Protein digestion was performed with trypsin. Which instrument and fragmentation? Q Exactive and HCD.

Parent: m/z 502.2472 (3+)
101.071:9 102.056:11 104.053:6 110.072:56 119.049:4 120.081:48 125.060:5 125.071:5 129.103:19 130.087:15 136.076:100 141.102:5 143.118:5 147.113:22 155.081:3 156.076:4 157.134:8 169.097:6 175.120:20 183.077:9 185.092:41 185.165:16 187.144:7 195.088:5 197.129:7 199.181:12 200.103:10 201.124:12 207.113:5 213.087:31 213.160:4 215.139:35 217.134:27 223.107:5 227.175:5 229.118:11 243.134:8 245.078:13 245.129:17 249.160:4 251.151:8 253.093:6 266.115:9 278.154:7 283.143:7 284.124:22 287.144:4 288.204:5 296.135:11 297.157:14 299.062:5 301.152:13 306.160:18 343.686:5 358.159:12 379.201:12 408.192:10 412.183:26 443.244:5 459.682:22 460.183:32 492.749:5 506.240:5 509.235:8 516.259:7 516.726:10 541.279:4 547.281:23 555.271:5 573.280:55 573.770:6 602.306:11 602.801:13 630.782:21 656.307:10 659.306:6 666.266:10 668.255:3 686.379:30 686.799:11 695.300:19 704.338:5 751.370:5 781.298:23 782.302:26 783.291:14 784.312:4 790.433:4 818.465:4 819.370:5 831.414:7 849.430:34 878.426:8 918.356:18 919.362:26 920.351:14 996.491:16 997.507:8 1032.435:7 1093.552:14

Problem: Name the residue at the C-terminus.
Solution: The residue is lysine (K).

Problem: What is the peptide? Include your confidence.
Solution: DPAQPFYIGHTMK [98%]

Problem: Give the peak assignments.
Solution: 147.113 y1 +K | 278.154 y2 +M | 379.201 y3 +T | 516.259 y4 +H | 573.280 y5 +G | 287.144 y5(2+) | 343.686 y6(2+) +I | 849.430 y7 +Y | 996.491 y8 +F | 1093.552 y9 +P | 547.281 y9(2+) | 213.087 b2 +DP | 284.124 b3 +A | 412.183 b4 +Q | 509.235 b5 +P | 656.307 b6 +F | 819.370 b7 +Y | 129.103 y1-H2O | 130.087 y1-NH3 | 555.271 y5-H2O | 831.414 y7-H2O | 602.306 y10-H2O(2+) | 602.801 y10-NH3(2+) | 266.115 b3-H2O | 185.092 a2 | 141.102 internal PA-CO | 169.097 internal PA | 195.088 internal GH | 200.103 internal AQ | 217.134 internal PF-CO | 245.129 internal PF | 296.135 internal GHT | 297.157 internal PAQ | 408.192 internal PFY | 541.279 internal PAQPF | 704.338 internal PAQPFY | 101.071 imm(Q) | 104.053 imm(M) | 110.072 imm(H) | 120.081 imm(F) | 136.076 imm(Y)

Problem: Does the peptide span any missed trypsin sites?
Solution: Missed sites: 0.

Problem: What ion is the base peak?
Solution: m/z 136.076 is imm(Y): the immonium ion of tyrosine.